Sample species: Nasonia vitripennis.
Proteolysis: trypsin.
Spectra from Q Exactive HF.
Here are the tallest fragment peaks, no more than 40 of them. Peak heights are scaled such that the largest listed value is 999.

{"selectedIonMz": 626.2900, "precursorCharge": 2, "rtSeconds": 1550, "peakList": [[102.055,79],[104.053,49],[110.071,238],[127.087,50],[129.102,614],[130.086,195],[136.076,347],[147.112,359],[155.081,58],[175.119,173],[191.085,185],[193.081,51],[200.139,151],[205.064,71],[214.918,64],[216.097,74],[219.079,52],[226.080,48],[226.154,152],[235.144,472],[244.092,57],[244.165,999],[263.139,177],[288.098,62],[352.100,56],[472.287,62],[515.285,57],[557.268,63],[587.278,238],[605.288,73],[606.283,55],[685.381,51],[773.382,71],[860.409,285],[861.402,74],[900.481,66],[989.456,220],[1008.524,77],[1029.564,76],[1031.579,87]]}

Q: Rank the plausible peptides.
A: M[+15.9949]GM[+15.9949]TNLNVDPK, probability 99%

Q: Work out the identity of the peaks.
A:
104.053: immonium M
129.102: y1-H2O
130.086: y1-NH3
147.112: y1
205.064: b2
226.154: y2-H2O
244.165: y2
288.098: b3-CH4SO
352.100: b3
685.381: y6
900.481: y8

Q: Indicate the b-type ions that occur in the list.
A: b2 and b3.

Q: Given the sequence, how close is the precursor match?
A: The calculated m/z is 626.2890, so the error is +1.5 ppm.

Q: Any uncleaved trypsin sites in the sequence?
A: Zero.

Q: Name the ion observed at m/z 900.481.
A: Identity of m/z 900.481: y8 - the last 8 residues (TNLNVDPK), charge 1+.